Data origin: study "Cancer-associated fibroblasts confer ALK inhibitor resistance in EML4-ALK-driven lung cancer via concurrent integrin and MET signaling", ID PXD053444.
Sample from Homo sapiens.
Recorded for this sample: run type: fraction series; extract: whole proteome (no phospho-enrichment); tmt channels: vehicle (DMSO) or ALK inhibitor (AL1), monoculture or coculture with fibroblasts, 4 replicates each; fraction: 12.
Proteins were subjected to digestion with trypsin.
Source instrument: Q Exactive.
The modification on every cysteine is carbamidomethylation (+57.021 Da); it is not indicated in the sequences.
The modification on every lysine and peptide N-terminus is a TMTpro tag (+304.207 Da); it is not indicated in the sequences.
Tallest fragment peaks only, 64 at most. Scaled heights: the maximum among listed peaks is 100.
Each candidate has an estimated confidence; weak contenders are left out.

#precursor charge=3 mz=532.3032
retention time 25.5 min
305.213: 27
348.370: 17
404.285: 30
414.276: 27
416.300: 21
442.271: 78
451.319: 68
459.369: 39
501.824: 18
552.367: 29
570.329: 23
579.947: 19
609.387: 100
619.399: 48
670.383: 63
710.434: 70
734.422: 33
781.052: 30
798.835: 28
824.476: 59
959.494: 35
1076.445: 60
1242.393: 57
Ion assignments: y1 at 451.32, y2 at 552.37, y3 at 609.39, y4 at 710.43, y5 at 824.48, b1 at 404.29, b3 at 670.38, whole tag at 305.21
Assignment: VEHTNTGTK
Estimated probability: 90%
Modifications: only the fixed ones | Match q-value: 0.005 | Measured neutral mass: 1593.888 Da | Stretches of unproven order: E2-H3